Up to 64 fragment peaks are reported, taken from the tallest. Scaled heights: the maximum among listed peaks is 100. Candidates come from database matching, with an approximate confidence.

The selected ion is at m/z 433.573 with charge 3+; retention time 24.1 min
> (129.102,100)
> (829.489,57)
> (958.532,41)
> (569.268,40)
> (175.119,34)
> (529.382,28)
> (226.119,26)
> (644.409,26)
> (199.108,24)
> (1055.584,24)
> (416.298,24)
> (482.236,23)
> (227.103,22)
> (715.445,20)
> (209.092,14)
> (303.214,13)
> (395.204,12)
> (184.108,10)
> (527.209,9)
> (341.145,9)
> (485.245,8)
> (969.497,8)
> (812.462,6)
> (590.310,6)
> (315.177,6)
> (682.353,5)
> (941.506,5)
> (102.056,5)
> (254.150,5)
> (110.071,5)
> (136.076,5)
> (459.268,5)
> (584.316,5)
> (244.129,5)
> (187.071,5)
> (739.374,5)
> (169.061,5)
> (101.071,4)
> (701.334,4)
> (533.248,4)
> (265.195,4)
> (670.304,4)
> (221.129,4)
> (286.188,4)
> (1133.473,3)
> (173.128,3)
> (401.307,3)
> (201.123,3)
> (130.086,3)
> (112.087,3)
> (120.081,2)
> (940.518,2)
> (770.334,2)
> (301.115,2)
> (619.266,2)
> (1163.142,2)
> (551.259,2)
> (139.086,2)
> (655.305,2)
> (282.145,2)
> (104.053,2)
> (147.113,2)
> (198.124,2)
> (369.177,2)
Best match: DKPENADLLKR
Estimated confidence: very high
Modified residues: none
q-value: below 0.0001
Source protein: Uncharacterized protein (C4Q310)
Explained peaks: {"y(7)": 829.49, "y(8)": 958.53, "y(1)": 175.12, "y(4)": 529.38, "b(2)-H2O": 226.12, "y(5)": 644.41, "y(9)": 1055.58, "y(3)": 416.30, "b(2)-NH3": 227.10, "y(6)": 715.45, "y(2)": 303.21, "PENAD internal": 527.21, "PEN internal": 341.15, "y(7)-NH3": 812.46, "y(8)-NH3": 941.51, "immonium E": 102.06, "b(2)": 244.13, "AD internal": 187.07, "y(4)++": 265.20, "y(2)-NH3": 286.19, "immonium R-NH3": 112.09, "y(8)-H2O": 940.52, "b(7)": 770.33, "NAD internal": 301.12, "b(6)": 655.31}

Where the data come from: The sample comes from Schistosoma mansoni. Experimental condition: material: esophageal fragment; time: adult, 45 days after mouse infection. The digest was prepared with trypsin.